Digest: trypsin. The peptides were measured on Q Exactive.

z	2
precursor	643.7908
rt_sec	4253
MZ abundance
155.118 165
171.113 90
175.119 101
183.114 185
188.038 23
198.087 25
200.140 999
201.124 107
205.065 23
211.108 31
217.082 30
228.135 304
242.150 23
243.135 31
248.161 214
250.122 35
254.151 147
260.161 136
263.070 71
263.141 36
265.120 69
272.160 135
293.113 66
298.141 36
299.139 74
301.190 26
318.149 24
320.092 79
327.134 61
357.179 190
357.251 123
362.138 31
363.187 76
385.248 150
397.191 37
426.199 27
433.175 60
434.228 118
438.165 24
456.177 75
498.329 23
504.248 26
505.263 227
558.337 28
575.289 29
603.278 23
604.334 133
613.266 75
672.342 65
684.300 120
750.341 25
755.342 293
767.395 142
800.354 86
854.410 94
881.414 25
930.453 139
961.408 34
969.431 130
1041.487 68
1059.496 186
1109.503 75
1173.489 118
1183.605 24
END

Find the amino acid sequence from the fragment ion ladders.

Since the precursor at m/z 643.7908 has charge 2+, its neutral mass is 1285.567 Da.

y ions, from the C-terminus, starting at water plus a proton (19.018):
y ion 250.122: +231.104 = a gap, not read here
y ion 397.191: +147.069 = F
y ion 613.266: +216.075 = perhaps D + T, or E + S (order unknown)
y ion 684.300: +71.034 = A
y ion 755.342: +71.042 = A
y ion 854.410: +99.068 = V
y ion 969.431: +115.021 = D
y ion 1173.489: +204.058 = perhaps G + M(+15.99) (order unknown)
MH+ exceeds the last y ion by 113.09, corresponding to L/I

The b-ion series, read from the N-terminus, with a start of 1.007 (one proton):
b2 171.113: +170.106 = perhaps A + V, or G + L/I (order unknown)
b3 318.149: +147.036 = M(+15.99)
b4 433.175: +115.026 = D
b6 603.278: +170.103 = perhaps A + V, or G + L/I (order unknown)

b 171.113 plus y 1173.489 differs from the neutral mass plus two protons by 57.02 = G

That gives LGM(ox)DVAA[216.075 Da]F[231.104 Da]; these steps do not settle the rest. L = Leu or Ile.

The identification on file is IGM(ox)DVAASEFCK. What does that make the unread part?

216.075: SE, 216.075 by calculation
231.104: CK, 231.104 by calculation
Whole peptide: calculated 1285.568 Da, measured 1285.567.

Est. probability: 99%
Marked peaks:
171.113  b2+
250.122  y2+
254.151  b3-CH4SO+
318.149  b3+
397.191  y3+
433.175  b4+
575.289  a6+
603.278  b6+
613.266  y5+
684.300  y6+
755.342  y7+
854.410  y8+
969.431  y9+
1173.489  y11+